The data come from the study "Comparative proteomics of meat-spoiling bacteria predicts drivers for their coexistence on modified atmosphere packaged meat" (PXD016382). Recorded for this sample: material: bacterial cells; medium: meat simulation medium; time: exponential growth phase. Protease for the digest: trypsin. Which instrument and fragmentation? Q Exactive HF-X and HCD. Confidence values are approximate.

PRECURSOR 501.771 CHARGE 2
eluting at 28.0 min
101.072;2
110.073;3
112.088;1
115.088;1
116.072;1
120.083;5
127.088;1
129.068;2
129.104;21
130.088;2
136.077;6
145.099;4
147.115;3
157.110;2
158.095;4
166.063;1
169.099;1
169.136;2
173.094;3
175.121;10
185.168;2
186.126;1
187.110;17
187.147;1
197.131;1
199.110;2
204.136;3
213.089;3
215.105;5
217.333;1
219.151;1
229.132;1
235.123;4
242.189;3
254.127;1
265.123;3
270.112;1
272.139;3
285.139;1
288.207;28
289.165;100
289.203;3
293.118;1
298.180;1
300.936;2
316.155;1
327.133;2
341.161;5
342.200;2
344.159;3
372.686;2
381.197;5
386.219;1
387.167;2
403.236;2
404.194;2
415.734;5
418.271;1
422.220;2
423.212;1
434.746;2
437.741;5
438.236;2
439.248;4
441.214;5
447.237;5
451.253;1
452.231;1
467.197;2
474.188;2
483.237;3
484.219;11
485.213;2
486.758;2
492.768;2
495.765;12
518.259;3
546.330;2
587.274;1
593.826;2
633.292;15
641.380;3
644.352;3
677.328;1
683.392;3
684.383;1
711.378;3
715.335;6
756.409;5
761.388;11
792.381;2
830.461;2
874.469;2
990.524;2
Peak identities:
175.121	y1
288.207	y2
403.236	y3
518.259	y4
633.292	y5
761.388	y6
381.197	y6²⁺
874.469	y7
437.741	y7²⁺
129.068	b2
715.335	b7
157.110	y1-H2O
158.095	y1-NH3
372.686	y6-NH3²⁺
101.072	a2
492.768	precursor-H2O²⁺
474.188	internal KDDD
112.088	imm R-NH3
Leading candidate: GALKDDDLR [0.99]
PTMs: none
Formula: C41H71N13O16
Calculated monoisotopic mass: 1001.5142 Da
Intensity explained: 24%
Bond coverage: 7 of 8
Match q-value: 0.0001
Neutral mass: 1001.527 Da